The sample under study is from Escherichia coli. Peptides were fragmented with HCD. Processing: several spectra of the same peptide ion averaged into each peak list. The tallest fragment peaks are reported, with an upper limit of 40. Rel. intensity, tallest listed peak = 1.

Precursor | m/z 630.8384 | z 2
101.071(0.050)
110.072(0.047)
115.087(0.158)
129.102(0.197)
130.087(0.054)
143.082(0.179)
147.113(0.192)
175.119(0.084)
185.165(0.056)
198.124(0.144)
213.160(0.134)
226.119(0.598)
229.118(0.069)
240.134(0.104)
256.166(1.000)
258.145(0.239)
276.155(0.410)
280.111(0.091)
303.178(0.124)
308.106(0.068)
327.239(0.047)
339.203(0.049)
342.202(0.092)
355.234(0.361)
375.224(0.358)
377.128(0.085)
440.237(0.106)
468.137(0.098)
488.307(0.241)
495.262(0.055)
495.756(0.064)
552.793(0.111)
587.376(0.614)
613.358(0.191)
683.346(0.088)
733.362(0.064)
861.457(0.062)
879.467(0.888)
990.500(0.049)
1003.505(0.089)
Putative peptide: [Carbamyl]-LPQPVAEQAHK
Probability correct: 90%
Calculated monoisotopic mass: 1259.6622 Da
Backbone bonds with an ion: 4 of 10
Protein's organism: Escherichia coli
Residues the ladder does not order: P2-Q3, P4-V5, A6-H10
Annotated peaks:
101.071(0.050) imm(Q)
110.072(0.047) imm(H)
115.087(0.158) ?
129.102(0.197) a1
130.087(0.054) y1-NH3
143.082(0.179) ?
147.113(0.192) y1
175.119(0.084) ?
185.165(0.056) ?
198.124(0.144) ?
213.160(0.134) ?
226.119(0.598) ?
229.118(0.069) ?
240.134(0.104) ?
256.166(1.000) ?
258.145(0.239) ?
276.155(0.410) ?
280.111(0.091) ?
303.178(0.124) ?
308.106(0.068) ?
327.239(0.047) ?
339.203(0.049) ?
342.202(0.092) ?
355.234(0.361) ?
375.224(0.358) ?
377.128(0.085) ?
440.237(0.106) y8²⁺
468.137(0.098) ?
488.307(0.241) ?
495.262(0.055) y9-H2O²⁺
495.756(0.064) y9-NH3²⁺
552.793(0.111) y10²⁺
587.376(0.614) ?
613.358(0.191) ?
683.346(0.088) y6
733.362(0.064) ?
861.457(0.062) y8-H2O
879.467(0.888) y8
990.500(0.049) y9-NH3
1003.505(0.089) ?